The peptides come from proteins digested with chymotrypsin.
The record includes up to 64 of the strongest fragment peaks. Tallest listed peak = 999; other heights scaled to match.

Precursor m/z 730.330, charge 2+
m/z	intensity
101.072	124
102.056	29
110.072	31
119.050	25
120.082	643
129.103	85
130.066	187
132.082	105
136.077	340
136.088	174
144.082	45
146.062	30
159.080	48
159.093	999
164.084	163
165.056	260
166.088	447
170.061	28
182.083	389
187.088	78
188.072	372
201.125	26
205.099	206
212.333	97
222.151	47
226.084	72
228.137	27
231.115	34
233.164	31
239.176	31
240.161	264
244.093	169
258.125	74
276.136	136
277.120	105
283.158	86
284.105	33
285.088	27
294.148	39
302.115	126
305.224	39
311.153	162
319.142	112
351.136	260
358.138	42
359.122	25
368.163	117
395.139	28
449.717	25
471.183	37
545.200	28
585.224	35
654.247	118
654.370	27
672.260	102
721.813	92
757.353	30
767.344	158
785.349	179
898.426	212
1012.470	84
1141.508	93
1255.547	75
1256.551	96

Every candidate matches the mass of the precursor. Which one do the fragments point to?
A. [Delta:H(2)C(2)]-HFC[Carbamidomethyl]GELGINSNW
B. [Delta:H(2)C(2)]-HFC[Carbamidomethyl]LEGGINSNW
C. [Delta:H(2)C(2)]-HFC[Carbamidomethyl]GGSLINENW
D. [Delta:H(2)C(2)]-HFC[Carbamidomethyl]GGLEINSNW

Best fit: C

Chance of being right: 85%
Fragment assignments: 102.056 (imm E), 110.072 (imm H), 120.082 (imm F), 136.088 (a_1), 159.093 (imm W), 164.084 (b_1), 187.088 (y_1-H2O), 201.125 (internal SL), 205.099 (y_1), 226.084 (internal NE-H2O), 228.137 (internal IN), 244.093 (internal NE), 283.158 (a_2), 302.115 (y_2-NH3), 311.153 (b_2), 319.142 (y_2), 358.138 (internal NEN), 449.717 (b_8^2+), 471.183 (b_3), 545.200 (y_4-NH3), 585.224 (b_5), 654.247 (b_6-H2O), 672.260 (b_6), 721.813 (precursor-NH3^2+), 757.353 (a_7), 767.344 (b_7-H2O), 785.349 (b_7), 898.426 (b_8), 1012.470 (b_9), 1141.508 (b_10), 1255.547 (b_11), 1256.551 (b_11 isotope)